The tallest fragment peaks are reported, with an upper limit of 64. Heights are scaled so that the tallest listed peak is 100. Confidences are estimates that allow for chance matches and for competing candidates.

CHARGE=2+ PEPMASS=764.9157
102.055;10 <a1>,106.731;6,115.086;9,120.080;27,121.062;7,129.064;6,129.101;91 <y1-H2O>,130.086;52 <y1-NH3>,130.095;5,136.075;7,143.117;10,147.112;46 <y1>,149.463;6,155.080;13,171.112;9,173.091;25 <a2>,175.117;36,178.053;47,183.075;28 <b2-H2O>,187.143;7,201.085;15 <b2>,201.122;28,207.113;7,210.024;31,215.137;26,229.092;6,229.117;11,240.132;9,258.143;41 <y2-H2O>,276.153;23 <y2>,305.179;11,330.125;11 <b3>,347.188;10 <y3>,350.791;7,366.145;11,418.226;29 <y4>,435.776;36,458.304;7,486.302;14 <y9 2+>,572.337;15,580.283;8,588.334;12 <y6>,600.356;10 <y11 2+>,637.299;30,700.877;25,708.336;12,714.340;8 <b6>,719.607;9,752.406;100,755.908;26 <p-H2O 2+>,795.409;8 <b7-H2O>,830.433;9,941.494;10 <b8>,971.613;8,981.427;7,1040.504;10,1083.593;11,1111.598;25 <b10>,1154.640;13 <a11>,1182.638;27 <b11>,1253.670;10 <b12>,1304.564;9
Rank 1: EAELDRVKGLAAEK
Certainty: confident
Other possibilities: none in contention
Modifications: none
Precursor error: -5.8 ppm
Explained intensity: 46%
Protein match: Polyribonucleotide nucleotidyltransferase (pnp, Q8CJQ6)
Location: 292-305
Observed mass: 1527.817 Da

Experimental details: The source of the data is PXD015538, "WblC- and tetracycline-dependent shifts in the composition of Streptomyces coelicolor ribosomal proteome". The sample analysed here came from Streptomyces coelicolor A3(2). Conditions of this sample: strain: A3(2); material: 70S ribosome fraction; genotype: wild type; treatment: untreated. Digestion enzyme: trypsin. Instrument used: Q Exactive. Fragmentation used: HCD.